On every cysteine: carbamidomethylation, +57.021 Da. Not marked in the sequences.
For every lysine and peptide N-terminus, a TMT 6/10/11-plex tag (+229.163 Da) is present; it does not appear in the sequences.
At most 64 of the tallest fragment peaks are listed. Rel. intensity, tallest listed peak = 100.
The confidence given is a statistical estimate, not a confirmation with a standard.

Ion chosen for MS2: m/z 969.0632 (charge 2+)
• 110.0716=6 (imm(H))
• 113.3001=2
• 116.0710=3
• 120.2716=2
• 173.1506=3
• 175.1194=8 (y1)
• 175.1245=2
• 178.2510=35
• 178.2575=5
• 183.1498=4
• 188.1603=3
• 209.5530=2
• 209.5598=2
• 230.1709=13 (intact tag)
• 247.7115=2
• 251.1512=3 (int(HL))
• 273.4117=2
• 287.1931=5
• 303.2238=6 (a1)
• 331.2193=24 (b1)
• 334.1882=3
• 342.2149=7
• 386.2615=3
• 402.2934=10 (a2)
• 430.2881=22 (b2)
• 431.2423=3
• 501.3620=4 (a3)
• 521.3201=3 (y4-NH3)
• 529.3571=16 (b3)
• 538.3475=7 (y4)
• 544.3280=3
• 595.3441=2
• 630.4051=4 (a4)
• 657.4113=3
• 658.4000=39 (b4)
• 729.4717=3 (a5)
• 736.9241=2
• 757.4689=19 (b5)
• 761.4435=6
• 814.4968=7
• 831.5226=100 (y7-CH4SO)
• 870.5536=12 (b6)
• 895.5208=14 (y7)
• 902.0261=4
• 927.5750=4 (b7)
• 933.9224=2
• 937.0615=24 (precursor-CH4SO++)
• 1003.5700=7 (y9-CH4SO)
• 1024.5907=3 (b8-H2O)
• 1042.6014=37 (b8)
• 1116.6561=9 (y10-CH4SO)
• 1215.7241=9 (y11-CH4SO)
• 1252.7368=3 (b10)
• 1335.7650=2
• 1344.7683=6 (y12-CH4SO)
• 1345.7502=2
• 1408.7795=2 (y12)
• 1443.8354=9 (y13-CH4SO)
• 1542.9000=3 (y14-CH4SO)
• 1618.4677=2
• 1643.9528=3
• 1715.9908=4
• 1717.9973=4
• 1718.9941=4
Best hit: TVVEVIGDPLM[Oxidation]HLIR
Conf.: confident, 99%
Modifications: oxidation on M11
Molecular formula: C84[13C]4H150N21[15N]O24S
Error: +5.2 ppm
Cleavages seen: 11 of 14
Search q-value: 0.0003
Protein: Chemotaxis protein CheA (Dhaf_4155, B8FTS1)
Protein positions: 444-458
Protein's organism: Desulfitobacterium hafniense
Neutral mass: 1936.112 Da

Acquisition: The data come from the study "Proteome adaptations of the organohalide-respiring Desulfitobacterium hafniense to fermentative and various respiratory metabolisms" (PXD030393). Species of origin: Desulfitobacterium hafniense DCB-2. Sample conditions: strain: DCB-2; material: cells; extract: OFF-Gel peptide fraction; fraction: 05. The digestion used trypsin. The mass spectrometer used was Orbitrap Fusion Lumos, with HCD as the fragmentation method.